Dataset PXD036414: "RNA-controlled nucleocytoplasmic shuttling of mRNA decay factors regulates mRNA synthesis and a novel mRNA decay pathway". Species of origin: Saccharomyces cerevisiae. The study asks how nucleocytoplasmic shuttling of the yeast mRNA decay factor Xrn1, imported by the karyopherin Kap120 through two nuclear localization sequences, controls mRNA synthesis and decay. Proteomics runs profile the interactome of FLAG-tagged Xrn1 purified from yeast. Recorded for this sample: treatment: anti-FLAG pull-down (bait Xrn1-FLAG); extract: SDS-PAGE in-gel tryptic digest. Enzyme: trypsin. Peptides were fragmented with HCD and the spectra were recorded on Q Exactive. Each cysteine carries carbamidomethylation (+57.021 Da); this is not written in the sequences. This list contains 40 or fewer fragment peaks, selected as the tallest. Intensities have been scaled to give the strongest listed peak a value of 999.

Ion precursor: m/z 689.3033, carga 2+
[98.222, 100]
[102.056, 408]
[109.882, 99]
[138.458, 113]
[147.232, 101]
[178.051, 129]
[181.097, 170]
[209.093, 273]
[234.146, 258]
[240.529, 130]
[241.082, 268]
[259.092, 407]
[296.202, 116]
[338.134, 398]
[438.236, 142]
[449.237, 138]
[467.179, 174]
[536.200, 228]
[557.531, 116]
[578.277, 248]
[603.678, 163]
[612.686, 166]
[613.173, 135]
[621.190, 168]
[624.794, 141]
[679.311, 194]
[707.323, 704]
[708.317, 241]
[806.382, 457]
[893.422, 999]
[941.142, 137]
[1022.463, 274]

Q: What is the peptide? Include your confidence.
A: EPEESVEENTSK
Estimated confidence: very strong

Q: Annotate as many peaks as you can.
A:
mz,ion
102.056,a1
209.093,b2-H2O
234.146,y2
241.082,internal-EE-H2O
259.092,internal-EE
338.134,b3-H2O
449.237,y4
467.179,b4-H2O
578.277,y5
624.794,y11++
707.323,y6
806.382,y7
893.422,y8
1022.463,y9

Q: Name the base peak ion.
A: m/z 893.422: y8, the last 8 residues (SVEENTSK), charge 1+.